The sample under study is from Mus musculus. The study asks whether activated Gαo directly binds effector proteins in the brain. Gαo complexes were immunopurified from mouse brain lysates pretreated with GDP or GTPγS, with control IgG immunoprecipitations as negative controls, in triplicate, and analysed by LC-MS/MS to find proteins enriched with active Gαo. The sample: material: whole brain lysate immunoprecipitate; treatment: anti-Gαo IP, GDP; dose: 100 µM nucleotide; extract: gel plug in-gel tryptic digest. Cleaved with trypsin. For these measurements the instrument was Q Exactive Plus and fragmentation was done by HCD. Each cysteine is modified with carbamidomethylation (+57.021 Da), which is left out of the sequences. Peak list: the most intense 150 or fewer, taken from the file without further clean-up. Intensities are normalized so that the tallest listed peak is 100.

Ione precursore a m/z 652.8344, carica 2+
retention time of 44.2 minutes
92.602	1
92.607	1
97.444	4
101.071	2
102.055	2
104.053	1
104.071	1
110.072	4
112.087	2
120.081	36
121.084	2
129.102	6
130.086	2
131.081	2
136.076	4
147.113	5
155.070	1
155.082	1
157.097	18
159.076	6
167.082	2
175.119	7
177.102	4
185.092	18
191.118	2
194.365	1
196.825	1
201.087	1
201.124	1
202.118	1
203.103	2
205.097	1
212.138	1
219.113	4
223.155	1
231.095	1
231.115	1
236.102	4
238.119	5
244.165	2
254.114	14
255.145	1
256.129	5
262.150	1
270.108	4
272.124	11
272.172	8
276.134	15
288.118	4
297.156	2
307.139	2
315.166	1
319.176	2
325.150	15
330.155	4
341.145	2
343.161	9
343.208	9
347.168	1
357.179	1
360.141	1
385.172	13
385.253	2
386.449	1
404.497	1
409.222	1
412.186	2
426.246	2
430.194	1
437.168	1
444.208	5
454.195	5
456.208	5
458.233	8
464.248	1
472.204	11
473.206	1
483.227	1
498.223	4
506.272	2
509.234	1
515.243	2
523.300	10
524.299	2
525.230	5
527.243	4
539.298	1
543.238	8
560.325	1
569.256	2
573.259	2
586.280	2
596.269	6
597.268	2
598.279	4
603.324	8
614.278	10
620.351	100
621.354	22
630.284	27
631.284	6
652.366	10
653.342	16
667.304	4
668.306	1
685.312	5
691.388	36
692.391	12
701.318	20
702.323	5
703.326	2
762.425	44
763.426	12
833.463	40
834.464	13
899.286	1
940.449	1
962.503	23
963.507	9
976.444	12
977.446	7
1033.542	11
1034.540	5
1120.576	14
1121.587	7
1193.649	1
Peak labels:
102.055: imm E
112.087: imm R-NH3
131.081: internal SA-CO
155.082: internal PG
157.097: a2
159.076: internal SA
167.082: b2-H2O
175.119: y1
185.092: b2
201.087: internal AE
238.119: internal PSA-H2O
254.114: b3-H2O
255.145: y2-NH3
256.129: internal PSA
270.108: internal SAE-H2O
272.124: b3
272.172: y2
288.118: internal SAE
315.166: a4
325.150: b4-H2O
343.161: b4
385.172: internal PSAE
409.222: y4-NH3
426.246: y4
444.208: a5
454.195: b5-H2O
456.208: internal PSAEA
472.204: b5
473.206: b5 M+1
506.272: y5-NH3
515.243: a6
523.300: y5
524.299: y5 M+1
525.230: b6-H2O
527.243: internal PSAEAA
543.238: b6
586.280: a7
596.269: b7-H2O
597.268: b7-H2O M+1
603.324: y6-NH3
614.278: b7
620.351: y6
621.354: y6 M+1
667.304: b8-H2O
668.306: b8-H2O M+1
685.312: b8
691.388: y7
692.391: y7 M+1
762.425: y8
763.426: y8 M+1
833.463: y9
834.464: y9 M+1
962.503: y10
963.507: y10 M+1
1033.542: y11
1034.540: y11 M+1
1120.576: y12
1121.587: y12 M+1
Peptide candidates:
1. SPSAEAAAPPPGPR, probability 99%
Mods: none
Matched intensity: 68%
Bonds covered: 11 of 13
Species: Mus musculus
Neutral mass: 1303.654 Da